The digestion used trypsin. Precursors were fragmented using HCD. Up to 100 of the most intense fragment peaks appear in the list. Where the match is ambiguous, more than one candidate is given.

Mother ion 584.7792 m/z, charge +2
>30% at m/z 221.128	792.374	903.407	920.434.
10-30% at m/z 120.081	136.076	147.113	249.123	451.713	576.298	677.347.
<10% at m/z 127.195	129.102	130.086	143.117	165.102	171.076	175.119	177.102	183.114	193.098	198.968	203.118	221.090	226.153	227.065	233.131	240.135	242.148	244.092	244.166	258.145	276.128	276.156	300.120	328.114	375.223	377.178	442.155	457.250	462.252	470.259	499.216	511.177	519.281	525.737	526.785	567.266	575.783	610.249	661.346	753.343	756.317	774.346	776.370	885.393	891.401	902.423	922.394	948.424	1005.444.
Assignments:
- y1, 147.113
- y2, 276.156
- y3, 375.223
- y4, 462.252
- y5, 519.281
- y6, 576.298
- y7, 677.347
- y8, 792.374
- y9, 920.434
- b2, 249.123
- b3, 377.178
- y1-H2O, 129.102
- y1-NH3, 130.086
- y2-H2O, 258.145
- y9-H2O, 902.423
- y9-NH3, 903.407
- y9-H2O++, 451.713
- y10-NH3++, 525.737
- a2, 221.128
- internal QD, 244.092
- F immonium, 120.081
Top candidate: TFQDTGGSVEK - 99%
Modifications: none | Molecular formula: C49H77N13O20 | Bond coverage: 9 of 10 | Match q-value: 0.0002 | Stretches of unproven order: T1-F2